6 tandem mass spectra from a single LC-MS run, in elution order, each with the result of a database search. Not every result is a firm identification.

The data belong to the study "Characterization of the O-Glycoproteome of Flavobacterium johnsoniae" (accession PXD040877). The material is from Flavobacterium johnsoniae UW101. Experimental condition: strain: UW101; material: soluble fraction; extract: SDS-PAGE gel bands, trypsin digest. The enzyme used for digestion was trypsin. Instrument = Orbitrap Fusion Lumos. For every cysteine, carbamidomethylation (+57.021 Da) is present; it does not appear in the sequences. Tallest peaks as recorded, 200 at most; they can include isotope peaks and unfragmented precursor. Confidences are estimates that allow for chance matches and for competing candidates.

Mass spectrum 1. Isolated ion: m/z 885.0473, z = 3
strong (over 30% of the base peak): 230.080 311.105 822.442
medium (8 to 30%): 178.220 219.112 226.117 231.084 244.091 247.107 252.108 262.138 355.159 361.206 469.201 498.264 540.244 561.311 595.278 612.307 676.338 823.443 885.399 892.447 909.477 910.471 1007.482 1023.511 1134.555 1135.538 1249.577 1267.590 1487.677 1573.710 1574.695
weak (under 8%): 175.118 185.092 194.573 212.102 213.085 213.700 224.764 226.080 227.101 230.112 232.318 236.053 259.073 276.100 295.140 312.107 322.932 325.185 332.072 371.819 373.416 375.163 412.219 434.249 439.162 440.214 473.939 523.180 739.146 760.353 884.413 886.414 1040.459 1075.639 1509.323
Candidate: YM(+15.99)QTPQENASGYDQ(+0.98)NSPINHVDK (0.45); YM(+15.99)QTPQENASGYDQN(+0.98)SPINHVDK (0.45); YM(+15.99)QTPQEN(+0.98)ASGYDQNSPINHVDK (0.05)
Source protein: Peptidase family S9B, dipeptidylpeptidase IV domain protein (Fjoh_1419, A5FK22)
Organism: Flavobacterium johnsoniae
Measured neutral mass: 2652.120 Da
What each peak is for the leading candidate:
311.11,b_2
822.44,y_7
498.26,y_4
909.48,y_8
612.31,y_5
355.16,int(PQE)
1023.51,y_9
469.20,int(PQEN)
1135.54,y_10-NH3
1267.59,y_11
247.11,b_2-CH4SO
361.21,y_3
262.14,y_2
823.44,y_7 isotope
561.31,int(PINHV)
1574.70,y_14
1134.56,y_10-H2O
1249.58,y_11-H2O
676.34,int(PINHVD)
595.28,y_5-NH3
1487.68,y_13
892.45,y_8-NH3
375.16,b_3-CH4SO
325.19,int(PIN)
523.18,b_4-NH3
312.11,b_2 isotope
439.16,b_3
412.22,int(NSPI)

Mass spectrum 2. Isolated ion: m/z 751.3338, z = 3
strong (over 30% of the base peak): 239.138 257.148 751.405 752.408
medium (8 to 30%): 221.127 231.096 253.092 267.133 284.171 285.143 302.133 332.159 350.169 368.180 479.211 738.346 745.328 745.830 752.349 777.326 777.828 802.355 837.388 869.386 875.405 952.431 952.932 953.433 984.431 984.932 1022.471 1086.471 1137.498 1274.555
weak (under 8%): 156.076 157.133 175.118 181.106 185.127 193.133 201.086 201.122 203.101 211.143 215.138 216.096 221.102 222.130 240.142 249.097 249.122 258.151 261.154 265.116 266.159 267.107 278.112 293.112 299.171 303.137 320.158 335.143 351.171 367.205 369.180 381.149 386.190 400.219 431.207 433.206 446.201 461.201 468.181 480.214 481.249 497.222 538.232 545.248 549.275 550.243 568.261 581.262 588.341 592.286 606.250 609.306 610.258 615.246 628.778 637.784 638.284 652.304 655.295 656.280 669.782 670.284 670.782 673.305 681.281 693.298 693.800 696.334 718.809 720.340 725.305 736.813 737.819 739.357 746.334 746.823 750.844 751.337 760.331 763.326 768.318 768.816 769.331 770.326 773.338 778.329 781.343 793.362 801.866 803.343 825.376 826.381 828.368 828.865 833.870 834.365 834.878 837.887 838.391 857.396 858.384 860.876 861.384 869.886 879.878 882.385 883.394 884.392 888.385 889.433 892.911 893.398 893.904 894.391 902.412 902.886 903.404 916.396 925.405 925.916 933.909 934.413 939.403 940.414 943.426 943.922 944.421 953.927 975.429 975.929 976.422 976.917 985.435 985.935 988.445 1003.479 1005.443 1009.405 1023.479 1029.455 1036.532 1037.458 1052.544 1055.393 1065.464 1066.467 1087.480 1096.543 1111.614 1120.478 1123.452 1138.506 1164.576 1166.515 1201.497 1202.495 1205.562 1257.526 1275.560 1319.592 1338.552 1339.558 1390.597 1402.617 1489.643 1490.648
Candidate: (+42.01)-ELTEALSQHDFHEQNM(+15.99)HK (0.80)
Measured neutral mass: 2250.980 Da
What each peak is:
257.15,a_2
302.13,int(TEA)
285.14,b_2
869.39,y_14 2+
952.93,y_16-CH4SO 2+ isotope
1137.50,y_9-CH4SO
284.17,y_2
267.13,b_2-H2O
1022.47,y_8-CH4SO
952.43,y_16-CH4SO 2+
1274.56,y_10-CH4SO
745.33,prec-H2O 3+
837.39,y_14-CH4SO 2+
777.83,y_12 2+ isotope
777.33,y_12 2+
368.18,b_3-H2O
984.43,y_16 2+
984.93,y_16 2+ isotope
1086.47,y_8
953.43,y_16-CH4SO 2+ 2nd isotope
738.35,y_6-CH4SO
875.41,y_7-CH4SO
1201.50,y_9
468.18,int(SQHD)
869.89,y_14 2+ isotope
497.22,b_4-H2O
266.16,y_2-H2O
1138.51,y_9-CH4SO isotope
837.89,y_14-CH4SO 2+ isotope
258.15,a_2 isotope
669.78,y_10 2+
833.87,y_13 2+
1275.56,y_10-CH4SO isotope
801.87,y_13-CH4SO 2+
834.37,y_13 2+ isotope
670.28,y_10 2+ isotope
1023.48,y_8-CH4SO isotope
568.26,b_5-H2O
1338.55,y_10
386.19,b_3
940.41,y_7 isotope
1166.52,b_10
725.31,y_11-NH3 2+
933.91,y_15 2+
939.40,y_7
481.25,y_4-CH4SO
751.34,prec 3+
1339.56,y_10 isotope
781.34,b_13-H2O 2+
1087.48,y_8 isotope
461.20,y_7-H2O 2+
860.88,y_14-NH3 2+
638.28,y_10-CH4SO 2+ isotope
637.78,y_10-CH4SO 2+
778.33,y_12 2+ 2nd isotope
768.82,y_12-NH3 2+
934.41,y_15 2+ isotope
1489.64,y_12-CH4SO
609.31,y_5-CH4SO
673.31,y_5
381.15,int(QHD)
985.94,y_16 2+ 3rd isotope
1490.65,y_12-CH4SO isotope
670.78,y_10 2+ 2nd isotope
838.39,y_14-CH4SO 2+ 2nd isotope
545.25,y_4
902.89,b_15-NH3 2+
975.43,y_16-H2O 2+
431.21,y_3
1202.50,y_9 isotope
975.93,y_16-H2O 2+ isotope
1402.62,y_11-CH4SO
985.44,y_16 2+ 2nd isotope
367.21,y_3-CH4SO
861.38,y_14-NH3 2+ isotope
400.22,int(ALSQ)
303.14,int(TEA) isotope
768.32,y_12-H2O 2+
953.93,y_16-CH4SO 2+ 3rd isotope
369.18,b_3-H2O isotope
656.28,y_5-NH3

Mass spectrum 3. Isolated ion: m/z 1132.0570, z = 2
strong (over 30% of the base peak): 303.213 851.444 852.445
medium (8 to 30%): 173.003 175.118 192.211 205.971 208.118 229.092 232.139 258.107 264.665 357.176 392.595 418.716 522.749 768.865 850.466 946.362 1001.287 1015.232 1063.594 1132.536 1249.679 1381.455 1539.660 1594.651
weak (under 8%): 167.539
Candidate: NNLTNQDVDWLVPHQAN(+0.98)KR (0.90)
Precursor mass error: -6.5 ppm
Source protein: Beta-ketoacyl-[acyl-carrier-protein] synthase III (fabH, A5FM89)
Organism: Flavobacterium johnsoniae
Measured neutral mass: 2262.099 Da
What each peak is:
303.21,y_2
851.44,y_7
852.45,y_7 isotope
229.09,b_2
1063.59,y_9
175.12,y_1
1249.68,y_10

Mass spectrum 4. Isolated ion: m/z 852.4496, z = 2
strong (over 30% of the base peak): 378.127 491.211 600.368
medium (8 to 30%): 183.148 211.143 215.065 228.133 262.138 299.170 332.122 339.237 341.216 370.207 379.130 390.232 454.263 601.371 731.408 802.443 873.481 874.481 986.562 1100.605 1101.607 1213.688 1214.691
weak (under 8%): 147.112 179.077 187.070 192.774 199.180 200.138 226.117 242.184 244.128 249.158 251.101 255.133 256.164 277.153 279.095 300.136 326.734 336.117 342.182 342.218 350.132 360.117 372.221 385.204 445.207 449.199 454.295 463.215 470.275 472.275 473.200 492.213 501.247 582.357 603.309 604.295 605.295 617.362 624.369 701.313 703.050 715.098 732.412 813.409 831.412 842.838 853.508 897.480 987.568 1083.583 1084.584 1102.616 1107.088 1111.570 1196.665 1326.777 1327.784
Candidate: (+42.01)-GDYLINLAAMPIKDK (0.85)
Precursor mass error: -6.9 ppm
Source protein: Pyruvate kinase (Fjoh_1141, A5FKV1)
Organism: Flavobacterium johnsoniae
Measured neutral mass: 1702.885 Da
What each peak is:
378.13,b_3
600.37,y_5
491.21,b_4
1100.61,y_10
215.07,b_2
873.48,y_8
390.23,y_3
339.24,int(PIK)
601.37,y_5 isotope
731.41,y_6
802.44,y_7
1101.61,y_10 isotope
454.26,int(PIKD)
379.13,b_3 isotope
986.56,y_9
183.15,int(PI-CO)
211.14,int(PI)
1213.69,y_11
370.21,int(NLAA)
228.13,int(IN)
341.22,int(LIN)
262.14,y_2
1214.69,y_11 isotope
299.17,int(NLA)
874.48,y_8 isotope
582.36,y_5-H2O
492.21,b_4 isotope
350.13,a_3
372.22,y_3-H2O
604.30,b_5
463.22,a_4
360.12,b_3-H2O
277.15,int(YL)
249.16,int(YL-CO)
831.41,b_7
473.20,b_4-H2O
1083.58,y_10-NH3
244.13,y_2-H2O
279.10,int(DY)
251.10,int(DY-CO)
1102.62,y_10 2nd isotope
187.07,a_2
701.31,b_6-NH3
300.14,int(AMP)
1196.67,y_11-NH3
813.41,b_7-H2O
1327.78,y_12 isotope
1326.78,y_12
256.16,int(LAA)
1084.58,y_10-NH3 isotope
147.11,y_1
242.18,int(IK)
987.57,y_9 isotope
470.28,int(MPIK)
342.18,int(MPI)
342.22,int(LIN) isotope
732.41,y_6 isotope
605.30,b_5 isotope
200.14,int(IN-CO)

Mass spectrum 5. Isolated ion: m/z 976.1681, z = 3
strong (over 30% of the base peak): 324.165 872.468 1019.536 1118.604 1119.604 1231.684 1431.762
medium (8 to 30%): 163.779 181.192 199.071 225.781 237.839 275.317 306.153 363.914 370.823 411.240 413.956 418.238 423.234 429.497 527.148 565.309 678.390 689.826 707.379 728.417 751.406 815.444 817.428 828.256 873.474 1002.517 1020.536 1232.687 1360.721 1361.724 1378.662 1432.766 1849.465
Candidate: GIH(+15.99)VINTPASSSESVAELVFGHLFSGVR (0.40)
Measured neutral mass: 2925.482 Da
What each peak is:
1019.54,y_9
1118.60,y_10
872.47,y_8
1119.60,y_10 isotope
1431.76,y_13
324.17,b_3
1231.68,y_11
1432.77,y_13 isotope
751.41,b_7
1232.69,y_11 isotope
873.47,y_8 isotope
678.39,y_6
1020.54,y_9 isotope
565.31,y_5
1378.66,b_14-H2O
689.83,b_14-H2O 2+
815.44,y_7
1360.72,y_12
423.23,b_4
707.38,y_13-H2O 2+
418.24,y_4
1361.72,y_12 isotope
306.15,b_3-H2O
1002.52,y_9-NH3

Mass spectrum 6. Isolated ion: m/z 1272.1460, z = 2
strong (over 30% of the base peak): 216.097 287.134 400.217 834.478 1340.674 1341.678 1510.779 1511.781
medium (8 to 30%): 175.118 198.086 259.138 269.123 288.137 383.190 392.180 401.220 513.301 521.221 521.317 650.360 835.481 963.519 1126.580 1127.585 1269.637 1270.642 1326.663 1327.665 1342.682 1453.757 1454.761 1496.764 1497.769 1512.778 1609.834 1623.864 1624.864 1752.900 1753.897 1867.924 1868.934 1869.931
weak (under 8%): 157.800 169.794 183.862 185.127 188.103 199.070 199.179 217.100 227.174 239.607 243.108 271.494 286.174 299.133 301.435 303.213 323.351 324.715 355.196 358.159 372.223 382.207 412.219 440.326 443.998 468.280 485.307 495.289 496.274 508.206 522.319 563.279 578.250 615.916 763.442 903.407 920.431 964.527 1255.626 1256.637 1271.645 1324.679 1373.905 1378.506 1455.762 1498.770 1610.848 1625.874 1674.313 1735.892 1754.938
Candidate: NTAILYDELGLAE(+14.02)YEAIEAFKR (0.85)
Precursor mass error: -7.1 ppm
Source protein: Glucosamine-6-phosphate deaminase (nagB, A5FB65)
Organism: Flavobacterium johnsoniae
Measured neutral mass: 2542.277 Da
What each peak is:
216.10,b_2
287.13,b_3
1510.78,y_13
400.22,b_4
1340.67,y_11
1511.78,y_13 isotope
1341.68,y_11 isotope
834.48,y_7
1868.93,y_16 isotope
1126.58,y_9
175.12,y_1
1269.64,y_10
521.32,y_4
1512.78,y_13 2nd isotope
1623.86,y_14
1867.92,y_16
1752.90,y_15
269.12,b_3-H2O
513.30,b_5
1753.90,y_15 isotope
1270.64,y_10 isotope
1453.76,y_12
1454.76,y_12 isotope
383.19,b_4-NH3
650.36,y_5
1869.93,y_16 2nd isotope
1127.59,y_9 isotope
1624.86,y_14 isotope
259.14,a_3
963.52,y_8
521.22,int(LYDE)
392.18,int(LYD)
1342.68,y_11 2nd isotope
401.22,b_4 isotope
288.14,b_3 isotope
198.09,b_2-H2O
835.48,y_7 isotope
382.21,b_4-H2O
372.22,a_4
763.44,y_6
1625.87,y_14 2nd isotope
286.17,int(TAI)
964.53,y_8 isotope
522.32,y_4 isotope
903.41,b_8-NH3
217.10,b_2 isotope
1271.65,y_10 2nd isotope
303.21,y_2
496.27,b_5-NH3
358.16,int(DEL)
227.17,int(IL)
1455.76,y_12 2nd isotope
199.07,b_2-NH3
495.29,b_5-H2O
1735.89,y_15-NH3
485.31,a_5
920.43,b_8
185.13,int(AI)
199.18,int(IL-CO)
188.10,a_2